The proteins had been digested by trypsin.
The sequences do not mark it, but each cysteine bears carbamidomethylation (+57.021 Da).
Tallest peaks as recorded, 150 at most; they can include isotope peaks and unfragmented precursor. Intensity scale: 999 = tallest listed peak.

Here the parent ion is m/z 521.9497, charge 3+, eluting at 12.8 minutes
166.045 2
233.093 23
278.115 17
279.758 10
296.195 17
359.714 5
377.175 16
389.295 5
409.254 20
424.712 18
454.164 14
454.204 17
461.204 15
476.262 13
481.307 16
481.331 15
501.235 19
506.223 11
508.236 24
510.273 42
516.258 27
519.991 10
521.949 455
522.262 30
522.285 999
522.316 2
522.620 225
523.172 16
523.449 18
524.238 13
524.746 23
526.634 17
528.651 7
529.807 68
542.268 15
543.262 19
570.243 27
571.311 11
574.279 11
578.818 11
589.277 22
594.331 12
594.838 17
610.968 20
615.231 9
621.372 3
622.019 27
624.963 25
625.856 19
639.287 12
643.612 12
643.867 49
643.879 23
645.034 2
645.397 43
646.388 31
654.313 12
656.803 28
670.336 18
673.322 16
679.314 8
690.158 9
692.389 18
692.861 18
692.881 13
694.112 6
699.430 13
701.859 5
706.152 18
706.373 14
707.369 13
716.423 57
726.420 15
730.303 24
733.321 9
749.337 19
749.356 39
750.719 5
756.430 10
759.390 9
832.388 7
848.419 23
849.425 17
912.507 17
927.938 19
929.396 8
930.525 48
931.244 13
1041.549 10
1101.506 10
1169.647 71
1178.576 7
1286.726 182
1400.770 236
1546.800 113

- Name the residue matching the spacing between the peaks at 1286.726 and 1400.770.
  Observed difference: 114.044. Matching residue: asparagine (N). Residue mass: 114.043.

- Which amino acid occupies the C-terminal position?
  K, lysine.

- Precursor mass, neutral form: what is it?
  Neutral mass = 3 × (m/z − 1.00728) = 1562.827 Da.

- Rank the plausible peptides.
  YNVEKDVAEQIKK (prob. 0.99)

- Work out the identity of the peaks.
  645.397	y(5)
716.423	y(6)
930.525	y(8)
529.807	y(9) 2+
594.331	y(10) 2+
1286.726	y(11)
643.867	y(11) 2+
1400.770	y(12)
278.115	b(2)
377.175	b(3)
506.223	b(4)
749.337	b(6)
848.419	b(7)
424.712	b(7) 2+
524.746	b(9) 2+
912.507	y(8)-H2O
1169.647	y(10)-H2O
692.389	y(12)-NH3 2+
521.949	p 3+
594.838	y(10) 2+ isotope
849.425	b(7) isotope

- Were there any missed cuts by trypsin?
  2 left uncut: after K5 and K12.

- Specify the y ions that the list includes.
  y5, y6, y8, y9, y10, y11 and y12.